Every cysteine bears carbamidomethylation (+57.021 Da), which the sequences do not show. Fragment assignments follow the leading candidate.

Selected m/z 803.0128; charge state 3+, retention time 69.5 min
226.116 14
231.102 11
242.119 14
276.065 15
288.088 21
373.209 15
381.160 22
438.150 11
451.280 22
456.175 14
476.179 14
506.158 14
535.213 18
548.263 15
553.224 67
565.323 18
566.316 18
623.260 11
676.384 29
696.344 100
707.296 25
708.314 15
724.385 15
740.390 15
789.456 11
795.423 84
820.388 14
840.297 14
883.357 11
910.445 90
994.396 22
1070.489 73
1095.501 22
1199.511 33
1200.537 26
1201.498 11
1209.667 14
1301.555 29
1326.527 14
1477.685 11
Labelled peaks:
m/z 696.344: y5
m/z 910.445: y7
m/z 795.423: y6
m/z 1070.489: y8
m/z 553.224: internal PGPEGD
m/z 1199.511: y9
m/z 840.297: b9
Suggested sequence: DGDPGPEGDPGLTECDVMNYIR
Confidence in the match: probable
Modifications: only the fixed ones | Formula: C99H151N27O39S2 | Matched intensity: 46% | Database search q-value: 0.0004

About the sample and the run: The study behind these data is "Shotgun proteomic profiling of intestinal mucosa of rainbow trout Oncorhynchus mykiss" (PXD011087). The sample under study is from Oncorhynchus mykiss. Conditions of this sample: material: posterior intestinal mucosa; treatment: mock exposure (sterile tryptic soya broth); time: 3 days post exposure; extract: FASP tryptic digest. Enzyme: trypsin. Mass spectrometer: TripleTOF 5600.